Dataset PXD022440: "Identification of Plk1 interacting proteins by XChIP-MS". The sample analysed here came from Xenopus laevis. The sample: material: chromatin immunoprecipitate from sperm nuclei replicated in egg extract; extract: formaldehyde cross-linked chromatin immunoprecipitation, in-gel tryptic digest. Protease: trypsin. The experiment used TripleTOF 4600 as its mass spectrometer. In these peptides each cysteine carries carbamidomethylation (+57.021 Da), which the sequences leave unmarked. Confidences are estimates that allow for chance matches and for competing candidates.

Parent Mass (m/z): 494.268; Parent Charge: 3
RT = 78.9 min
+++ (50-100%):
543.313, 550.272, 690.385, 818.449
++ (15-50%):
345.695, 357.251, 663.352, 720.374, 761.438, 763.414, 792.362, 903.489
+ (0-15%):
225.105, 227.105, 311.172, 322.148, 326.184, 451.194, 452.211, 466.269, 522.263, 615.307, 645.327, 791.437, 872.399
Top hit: SHPEVIGAFGEPIK [99%]
Molecular formula: C68H105N17O20 | Bonds covered: 8 of 13 | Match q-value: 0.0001 | Neutral mass: 1479.782 Da | Stretches of unproven order: S1-P3, G10-E11, P12-K14
Assignments: 227.105 (int PE) | 322.148 (b3) | 345.695 (y6²⁺) | 357.251 (y3) | 451.194 (b4) | 466.269 (y9²⁺) | 543.313 (y5) | 550.272 (b5) | 645.327 (b6-H2O) | 663.352 (b6) | 690.385 (y6) | 720.374 (b7) | 818.449 (y8)